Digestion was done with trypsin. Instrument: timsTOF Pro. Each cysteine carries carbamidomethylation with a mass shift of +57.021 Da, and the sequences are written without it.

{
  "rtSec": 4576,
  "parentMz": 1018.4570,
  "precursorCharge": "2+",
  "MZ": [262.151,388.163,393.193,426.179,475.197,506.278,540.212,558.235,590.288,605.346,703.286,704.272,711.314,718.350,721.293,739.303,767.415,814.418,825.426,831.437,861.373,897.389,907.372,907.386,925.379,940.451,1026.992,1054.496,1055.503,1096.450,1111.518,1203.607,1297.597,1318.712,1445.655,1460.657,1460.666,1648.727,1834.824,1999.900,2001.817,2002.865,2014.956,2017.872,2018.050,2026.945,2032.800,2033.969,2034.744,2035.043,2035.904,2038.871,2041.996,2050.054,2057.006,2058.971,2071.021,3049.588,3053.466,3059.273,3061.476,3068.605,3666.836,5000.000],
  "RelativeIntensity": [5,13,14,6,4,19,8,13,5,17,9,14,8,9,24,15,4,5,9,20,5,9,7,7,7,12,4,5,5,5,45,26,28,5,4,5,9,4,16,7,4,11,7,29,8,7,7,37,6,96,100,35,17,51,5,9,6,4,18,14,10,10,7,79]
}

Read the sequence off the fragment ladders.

In neutral form, the 2+ precursor at m/z 1018.4570 has a mass of 2034.899 Da.

y ladder (C-terminus first), start = water + proton (19.018):
y2 262.151: +243.133 = maybe D + K, or R + S; order not shown
y3 393.193: +131.042 = M
y4 506.278: +113.085 = L/I
y5 605.346: +99.068 = V
y7 825.426: +220.080 = maybe G + Y; order not shown
y8 940.451: +115.025 = D
y9 1054.496: +114.045 = N
y10 1111.518: +57.022 = G
y11 1297.597: +186.079 = W
y12 1460.666: +163.069 = Y
y14 1648.727: +188.061 = maybe G + M, or S + T; order not shown
y15 1834.824: +186.097 = W
From the last y ion to the intact peptide (MH+): 201.08 = maybe N + S; order not shown

b series read N-terminus first; origin at a proton (1.007):
b? 388.163: +387.156 = an unread stretch
b? 475.197: +87.034 = S
b? 739.303: +264.106 = maybe T + Y; order not shown
b? 925.379: +186.076 = W
b? 1096.450: +171.071 = maybe G + N; order not shown

b 475.197 plus y 1460.666 differs from the neutral mass plus two protons by 101.05 = T

The steps fix [201.08 Da]WSTYWGND[220.080 Da]VLM[243.133 Da], where a mass stands for residues that they leave open. L = Leu or Ile.

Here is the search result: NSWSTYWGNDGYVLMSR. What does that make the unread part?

201.08: NS, 201.075 by calculation
220.080: GY, 220.085 by calculation
243.133: SR, 243.133 by calculation
The peptide's calculated mass is 2034.889 Da.

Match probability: 0.98
Assigned peaks: 262.151 (y2), 393.193 (y3), 506.278 (y4), 605.346 (y5), 825.426 (y7), 940.451 (y8), 1054.496 (y9), 1111.518 (y10), 1297.597 (y11), 1460.666 (y12), 1648.727 (y14), 1834.824 (y15), 388.163 (b3), 475.197 (b4), 739.303 (b6), 925.379 (b7), 1096.450 (b9), 558.235 (b5-H2O), 721.293 (b6-H2O), 907.372 (b7-H2O), 711.314 (a6), 897.389 (a7), 2035.904 (parent), 1055.503 (y9 iso1)